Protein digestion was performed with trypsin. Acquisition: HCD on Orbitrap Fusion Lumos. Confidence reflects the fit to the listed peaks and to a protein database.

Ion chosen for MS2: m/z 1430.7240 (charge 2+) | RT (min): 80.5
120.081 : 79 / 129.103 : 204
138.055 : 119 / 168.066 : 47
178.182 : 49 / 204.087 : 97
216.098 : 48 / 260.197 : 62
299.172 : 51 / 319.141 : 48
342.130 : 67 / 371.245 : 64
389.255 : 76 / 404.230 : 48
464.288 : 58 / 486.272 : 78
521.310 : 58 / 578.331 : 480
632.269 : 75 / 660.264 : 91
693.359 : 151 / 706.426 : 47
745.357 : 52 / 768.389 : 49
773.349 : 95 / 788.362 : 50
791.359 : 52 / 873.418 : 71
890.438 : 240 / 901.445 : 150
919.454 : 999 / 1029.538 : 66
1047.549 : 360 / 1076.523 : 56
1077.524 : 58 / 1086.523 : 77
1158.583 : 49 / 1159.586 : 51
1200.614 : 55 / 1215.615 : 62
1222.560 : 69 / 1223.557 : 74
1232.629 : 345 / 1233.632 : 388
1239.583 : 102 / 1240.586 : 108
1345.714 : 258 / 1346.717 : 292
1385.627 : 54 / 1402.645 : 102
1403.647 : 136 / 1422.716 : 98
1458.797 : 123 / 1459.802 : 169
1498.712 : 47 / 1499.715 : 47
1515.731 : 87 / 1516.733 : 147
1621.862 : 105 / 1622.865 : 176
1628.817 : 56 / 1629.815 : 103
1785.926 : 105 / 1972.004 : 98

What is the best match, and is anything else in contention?
KFLNTNGDWYYILGQKPEDGGGFLK, 99%

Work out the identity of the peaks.
260.197 [y2], 464.288 [y4], 521.310 [y5], 578.331 [y6], 693.359 [y7], 919.454 [y9], 1047.549 [y10], 1232.629 [y12], 1345.714 [y13], 1458.797 [y14], 1621.862 [y15], 389.255 [b3], 890.438 [b8], 1076.523 [b9], 1239.583 [b10], 1402.645 [b11], 1515.731 [b12], 1628.817 [b13], 129.103 [y1-H2O], 901.445 [y9-H2O], 1029.538 [y10-H2O], 1158.583 [y11-NH3], 371.245 [b3-H2O], 486.272 [b4-NH3], 873.418 [b8-NH3], 1222.560 [b10-NH3], 1385.627 [b11-NH3], 1498.712 [b12-NH3], 216.098 [int NT], 299.172 [int LGQ], 319.141 [int GGGF], 342.130 [int PED], 120.081 [F immonium], 1077.524 [b9 M+1], 1159.586 [y11-NH3 M+1], 1223.557 [b10-NH3 M+1], 1233.632 [y12 M+1], 1240.586 [b10 M+1], 1346.717 [y13 M+1], 1403.647 [b11 M+1], 1459.802 [y14 M+1], 1499.715 [b12-NH3 M+1], 1516.733 [b12 M+1], 1622.865 [y15 M+1], 1629.815 [b13 M+1]

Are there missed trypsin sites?
It contains 1, located after K1.

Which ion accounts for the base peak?
The annotation at m/z 919.454 is y9, which stands for the last 9 residues (PEDGGGFLK), charge 1+.